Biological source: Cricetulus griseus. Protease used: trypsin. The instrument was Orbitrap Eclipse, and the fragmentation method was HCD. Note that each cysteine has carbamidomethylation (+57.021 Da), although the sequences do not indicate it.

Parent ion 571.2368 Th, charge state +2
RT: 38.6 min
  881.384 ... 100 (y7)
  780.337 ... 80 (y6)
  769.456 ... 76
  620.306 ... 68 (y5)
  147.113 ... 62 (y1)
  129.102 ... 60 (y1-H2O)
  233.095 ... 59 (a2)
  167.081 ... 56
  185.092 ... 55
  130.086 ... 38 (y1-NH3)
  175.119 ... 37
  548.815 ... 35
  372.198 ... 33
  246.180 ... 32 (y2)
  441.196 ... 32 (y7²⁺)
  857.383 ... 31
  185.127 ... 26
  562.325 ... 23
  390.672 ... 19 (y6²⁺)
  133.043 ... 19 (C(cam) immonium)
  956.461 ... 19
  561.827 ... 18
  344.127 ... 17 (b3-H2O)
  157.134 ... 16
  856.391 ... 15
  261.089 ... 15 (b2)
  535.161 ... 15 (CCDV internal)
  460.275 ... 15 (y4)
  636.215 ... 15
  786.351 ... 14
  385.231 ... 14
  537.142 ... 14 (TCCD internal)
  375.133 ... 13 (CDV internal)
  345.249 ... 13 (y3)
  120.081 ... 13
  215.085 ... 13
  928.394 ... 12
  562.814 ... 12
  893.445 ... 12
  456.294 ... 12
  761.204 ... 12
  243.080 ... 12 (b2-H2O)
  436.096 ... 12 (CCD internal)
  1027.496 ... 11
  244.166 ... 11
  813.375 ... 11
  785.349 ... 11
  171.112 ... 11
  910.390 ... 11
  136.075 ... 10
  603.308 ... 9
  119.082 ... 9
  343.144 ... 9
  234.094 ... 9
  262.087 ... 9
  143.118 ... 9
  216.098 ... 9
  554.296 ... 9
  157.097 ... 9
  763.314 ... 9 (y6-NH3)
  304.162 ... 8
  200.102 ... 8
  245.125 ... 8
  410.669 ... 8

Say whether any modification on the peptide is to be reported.
No, nothing to report.

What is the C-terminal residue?
K, that is, lysine.

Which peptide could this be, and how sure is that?
EMTCCDVVK
Certainty: 99%